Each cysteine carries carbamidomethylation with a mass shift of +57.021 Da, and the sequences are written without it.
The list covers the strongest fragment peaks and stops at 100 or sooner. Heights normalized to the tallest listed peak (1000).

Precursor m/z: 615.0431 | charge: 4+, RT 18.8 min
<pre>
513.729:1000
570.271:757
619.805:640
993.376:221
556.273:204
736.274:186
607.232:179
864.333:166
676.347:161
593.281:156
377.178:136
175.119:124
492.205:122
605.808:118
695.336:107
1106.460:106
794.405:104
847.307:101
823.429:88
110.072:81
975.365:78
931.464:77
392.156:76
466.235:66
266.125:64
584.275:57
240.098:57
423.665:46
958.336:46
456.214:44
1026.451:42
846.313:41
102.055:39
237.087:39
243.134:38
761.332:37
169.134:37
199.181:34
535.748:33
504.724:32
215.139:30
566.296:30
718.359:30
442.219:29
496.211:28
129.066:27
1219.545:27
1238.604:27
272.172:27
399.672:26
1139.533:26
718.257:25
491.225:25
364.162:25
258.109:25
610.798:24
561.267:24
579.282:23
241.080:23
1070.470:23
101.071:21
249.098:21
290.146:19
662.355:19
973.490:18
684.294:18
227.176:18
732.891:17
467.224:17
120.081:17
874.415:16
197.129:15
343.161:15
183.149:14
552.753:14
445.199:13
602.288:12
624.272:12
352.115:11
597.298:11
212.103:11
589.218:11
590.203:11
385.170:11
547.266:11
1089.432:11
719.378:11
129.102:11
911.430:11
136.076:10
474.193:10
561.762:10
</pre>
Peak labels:
| m/z | ion |
|---|---|
| 513.729 | b10^2 |
| 570.271 | b11^2 |
| 619.805 | b12^2 |
| 993.376 | y8 |
| 736.274 | y6 |
| 607.232 | y5 |
| 864.333 | y7 |
| 676.347 | b13^2 |
| 377.178 | y3 |
| 175.119 | y1 |
| 492.205 | y4 |
| 1106.460 | y9 |
| 847.307 | y7-NH3 |
| 110.072 | imm. H |
| 975.365 | y8-H2O |
| 266.125 | b2 |
| 240.098 | int EQ-H2O |
| 423.665 | y7-H2O^2 |
| 456.214 | b9^2 |
| 1026.451 | b10 |
| 102.055 | imm. E |
| 243.134 | int IE |
| 199.181 | int II-CO |
| 504.724 | b10-H2O^2 |
| 215.139 | int IE-CO |
| 1219.545 | y10 |
| 1238.604 | b12 |
| 399.672 | b8^2 |
| 1139.533 | b11 |
| 718.257 | y6-H2O |
| 258.109 | int EQ |
| 610.798 | b12-H2O^2 |
| 561.267 | b11-H2O^2 |
| 101.071 | imm. Q |
| 249.098 | b2-NH3 |
| 290.146 | y2 |
| 684.294 | b6 |
| 227.176 | int II |
| 732.891 | b14^2 |
| 343.161 | int GGLD |
| 589.218 | y5-H2O |
| 590.203 | y5-NH3 |
| 385.170 | b3-H2O |
| 1089.432 | y9-NH3 |
| 911.430 | b9 |
| 474.193 | y4-H2O |
| 561.762 | b11-NH3^2 |
First choice: HQHGSHGGLDIVIIEQEDDSDR (confidence 99%)
Modifications: none
Chemical formula: C101H157N33O39
Calculated mass: 2456.1316 Da
Precursor mass error: +4.7 ppm
Explained intensity: 73%
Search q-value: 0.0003
Protein: Semenogelin-1 (SEMG1, P04279)
Position in protein: 426-447
Observed mass: 2456.143 Da

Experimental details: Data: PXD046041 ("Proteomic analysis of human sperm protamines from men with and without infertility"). This sample is of Homo sapiens origin. The study assesses protamine isoforms and post-translational modifications in human sperm to find how they differ in infertile men with reduced sperm motility or low sperm count. Sperm from fertile normozoospermic men, infertile asthenozoospermic men and infertile oligoasthenoteratozoospermic men were analysed by top-down and bottom-up LC-MS. These bottom-up runs digest gel-isolated protamine bands with trypsin, chymotrypsin or elastase. Recorded for this sample: material: sperm; extract: acid-extracted protamines, gel bands of protamine 1 and 2. The digest was prepared with trypsin. Data were collected on Orbitrap Fusion Lumos.